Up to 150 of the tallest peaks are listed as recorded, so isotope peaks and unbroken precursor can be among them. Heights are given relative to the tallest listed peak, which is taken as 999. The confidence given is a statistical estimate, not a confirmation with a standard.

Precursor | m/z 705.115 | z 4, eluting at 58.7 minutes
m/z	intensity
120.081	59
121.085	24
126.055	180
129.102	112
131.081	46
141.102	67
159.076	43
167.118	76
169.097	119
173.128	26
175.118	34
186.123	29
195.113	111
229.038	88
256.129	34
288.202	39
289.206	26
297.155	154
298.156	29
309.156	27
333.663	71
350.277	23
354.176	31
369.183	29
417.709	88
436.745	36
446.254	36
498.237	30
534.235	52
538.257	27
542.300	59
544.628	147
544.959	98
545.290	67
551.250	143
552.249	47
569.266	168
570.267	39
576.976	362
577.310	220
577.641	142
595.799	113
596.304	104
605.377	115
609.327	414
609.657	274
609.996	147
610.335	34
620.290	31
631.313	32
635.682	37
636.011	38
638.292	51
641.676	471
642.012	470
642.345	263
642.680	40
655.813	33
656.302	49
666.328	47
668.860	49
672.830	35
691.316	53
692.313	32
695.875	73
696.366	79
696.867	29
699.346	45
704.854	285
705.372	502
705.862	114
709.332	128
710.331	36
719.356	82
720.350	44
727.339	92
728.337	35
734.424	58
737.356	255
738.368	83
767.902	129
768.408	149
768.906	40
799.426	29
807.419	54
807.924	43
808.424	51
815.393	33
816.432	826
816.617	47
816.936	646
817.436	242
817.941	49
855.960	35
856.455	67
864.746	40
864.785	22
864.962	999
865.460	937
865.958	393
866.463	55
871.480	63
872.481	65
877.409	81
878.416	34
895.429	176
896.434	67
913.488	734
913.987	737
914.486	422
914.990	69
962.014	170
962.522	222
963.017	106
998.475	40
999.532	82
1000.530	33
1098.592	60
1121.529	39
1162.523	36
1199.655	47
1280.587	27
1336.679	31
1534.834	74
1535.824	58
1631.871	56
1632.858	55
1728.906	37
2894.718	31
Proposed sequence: SAPAQGGSAPAPPPPPTHTVQHEGFLLR (prob. 0.99)
Elemental formula: C126H193N37O37
Intensity explained: 79%
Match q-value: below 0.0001
Source protein: Spectrin beta chain, non-erythrocytic 4 (SPTBN4, Q9H254)
Protein's organism: Homo sapiens
Precursor neutral mass: 2816.431 Da
Order not fixed by the main ion series: S1-A2, A4-G7, P10-A11, P16-T17, G24-L26
Annotation:
m/z 120.081: F immonium
m/z 131.081: a2
m/z 141.102: int. AP-CO
m/z 159.076: b2
m/z 167.118: int. PP-CO
m/z 169.097: int. AP
m/z 175.118: y1
m/z 195.113: int. PP
m/z 256.129: b3
m/z 288.202: y2
m/z 297.155: int. PAQ
m/z 298.156: int. PAQ M+1
m/z 309.156: b4-H2O
m/z 354.176: int. PAQG
m/z 544.628: y14+++
m/z 544.959: y14+++ M+1
m/z 545.290: y14+++ M+2
m/z 551.250: b7-H2O
m/z 552.249: b7-H2O M+1
m/z 569.266: b7
m/z 570.267: b7 M+1
m/z 576.976: y15+++
m/z 577.310: y15+++ M+1
m/z 577.641: y15+++ M+2
m/z 605.377: y5
m/z 609.327: y16+++
m/z 609.657: y16+++ M+1
m/z 609.996: y16+++ M+2
m/z 610.335: y16+++ M+3
m/z 638.292: b8-H2O
m/z 641.676: y17+++
m/z 642.012: y17+++ M+1
m/z 642.345: y17+++ M+2
m/z 642.680: y17+++ M+3
m/z 656.302: b8
m/z 668.860: y11++
m/z 699.346: a9
m/z 709.332: b9-H2O
m/z 710.331: b9-H2O M+1
m/z 727.339: b9
m/z 728.337: b9 M+1
m/z 734.424: y6
m/z 767.902: y13++
m/z 768.408: y13++ M+1
m/z 768.906: y13++ M+2
m/z 807.419: y14-H2O++
m/z 807.924: y14-H2O++ M+1
m/z 808.424: y14-H2O++ M+2
m/z 816.432: y14++
m/z 816.936: y14++ M+1
m/z 817.436: y14++ M+2
m/z 817.941: y14++ M+3
m/z 855.960: y15-H2O++
m/z 856.455: y15-NH3++
m/z 864.962: y15++
m/z 865.460: y15++ M+1
m/z 865.958: y15++ M+2
m/z 866.463: y15++ M+3
m/z 871.480: y7
m/z 872.481: y7 M+1
m/z 877.409: b11-H2O
m/z 878.416: b11-H2O M+1
m/z 895.429: b11
m/z 896.434: b11 M+1
m/z 913.488: y16++
m/z 913.987: y16++ M+1
m/z 914.486: y16++ M+2
m/z 914.990: y16++ M+3
m/z 962.014: y17++
m/z 962.522: y17++ M+1
m/z 963.017: y17++ M+2
m/z 999.532: y8
m/z 1000.530: y8 M+1
m/z 1098.592: y9
m/z 1199.655: y10
m/z 1534.834: y13
m/z 1535.824: y13 M+1
m/z 1631.871: y14
m/z 1728.906: y15

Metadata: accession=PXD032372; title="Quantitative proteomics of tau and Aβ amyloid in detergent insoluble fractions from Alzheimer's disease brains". The sample was obtained from Homo sapiens. Sample conditions: material: frontal cortex; clinical group: Alzheimer's disease. The sample was digested using trypsin. Note that the data were acquired on Orbitrap Eclipse with HCD fragmentation.